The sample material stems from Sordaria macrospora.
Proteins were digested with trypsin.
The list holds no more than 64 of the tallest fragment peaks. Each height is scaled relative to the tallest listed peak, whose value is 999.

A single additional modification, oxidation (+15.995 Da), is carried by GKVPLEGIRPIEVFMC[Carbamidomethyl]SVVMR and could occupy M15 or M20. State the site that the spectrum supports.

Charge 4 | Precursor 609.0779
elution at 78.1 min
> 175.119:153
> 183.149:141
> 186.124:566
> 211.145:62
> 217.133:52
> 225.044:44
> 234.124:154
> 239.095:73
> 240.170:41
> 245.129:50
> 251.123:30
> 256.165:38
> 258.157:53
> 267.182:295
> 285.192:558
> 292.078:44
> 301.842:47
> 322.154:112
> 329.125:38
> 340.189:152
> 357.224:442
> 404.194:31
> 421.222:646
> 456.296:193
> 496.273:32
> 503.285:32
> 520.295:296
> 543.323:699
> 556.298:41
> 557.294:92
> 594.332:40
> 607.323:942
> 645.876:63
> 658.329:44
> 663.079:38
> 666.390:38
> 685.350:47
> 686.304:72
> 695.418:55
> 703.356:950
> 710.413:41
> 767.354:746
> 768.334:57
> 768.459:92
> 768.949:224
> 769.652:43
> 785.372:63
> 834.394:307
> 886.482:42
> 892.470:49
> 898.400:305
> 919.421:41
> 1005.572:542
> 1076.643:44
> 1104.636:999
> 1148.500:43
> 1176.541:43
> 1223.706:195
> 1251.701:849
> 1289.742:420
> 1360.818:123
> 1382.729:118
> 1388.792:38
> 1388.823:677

The fragment evidence, y3 at 421.222, y5 at 607.323 and y6 at 767.354, agrees with M20 but not with M15. The residue carrying it is M20: GKVPLEGIRPIEVFMC[Carbamidomethyl]SVVM[Oxidation]R.

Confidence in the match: confident
Peak assignments: 175.119: y1 | 183.149: int(PL-28) | 186.124: b2 | 211.145: int(PL) | 258.157: y2-64 | 267.182: b3-18 | 285.192: b3 | 292.078: int(MC[Carbamidomethyl]) | 322.154: y2 | 340.189: int(PLE) | 357.224: y3-64 | 404.194: y3-17 | 421.222: y3 | 456.296: y4-64 | 520.295: y4 | 543.323: y5-64 | 607.323: y5 | 666.390: int(PLEGIR) | 703.356: y6-64 | 767.354: y6 | 768.459: b14^2+ | 834.394: y7-64 | 898.400: y7 | 1388.823: b13